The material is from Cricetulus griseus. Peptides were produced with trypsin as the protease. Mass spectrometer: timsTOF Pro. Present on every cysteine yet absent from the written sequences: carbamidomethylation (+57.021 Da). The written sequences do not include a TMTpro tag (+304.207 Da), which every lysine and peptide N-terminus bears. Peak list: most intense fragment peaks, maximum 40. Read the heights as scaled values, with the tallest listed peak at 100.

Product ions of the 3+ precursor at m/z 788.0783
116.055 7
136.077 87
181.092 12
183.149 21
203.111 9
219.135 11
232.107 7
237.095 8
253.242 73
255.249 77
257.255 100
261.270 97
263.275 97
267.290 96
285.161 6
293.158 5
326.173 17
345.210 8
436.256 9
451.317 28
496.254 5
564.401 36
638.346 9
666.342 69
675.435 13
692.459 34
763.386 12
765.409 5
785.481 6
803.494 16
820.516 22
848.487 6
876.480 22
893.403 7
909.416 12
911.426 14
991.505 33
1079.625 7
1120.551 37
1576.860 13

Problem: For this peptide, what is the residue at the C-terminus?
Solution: Lysine, K.

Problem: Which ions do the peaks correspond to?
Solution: y_1 +K 451.317; y_2 +L 564.401; y_3 +Q 692.459; y_4 +Q 820.516; y_6 +CV 1079.625; b_1 +M 436.256; b_3 +TE 666.342; b_4 +P 763.386; b_5 +I 876.480; b_6 +D 991.505; b_7 +E 1120.551; y_3-17 675.435; y_4-17 803.494; a_3 638.346; a_5 848.487; immonium Y 136.077

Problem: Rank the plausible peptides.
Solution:
1. MTEPIDEYCVQQLK - 0.99

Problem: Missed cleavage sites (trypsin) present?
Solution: The peptide contains none.

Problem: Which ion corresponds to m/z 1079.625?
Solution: m/z: 1079.625 | Ion: y_6 | Description: the last 6 residues (CVQQLK), charge 1+

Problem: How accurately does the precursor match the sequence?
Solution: Calculated m/z 788.0808 implies an error of -3.2 ppm.

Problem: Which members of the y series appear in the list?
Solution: y1, y2, y3, y4 and y6.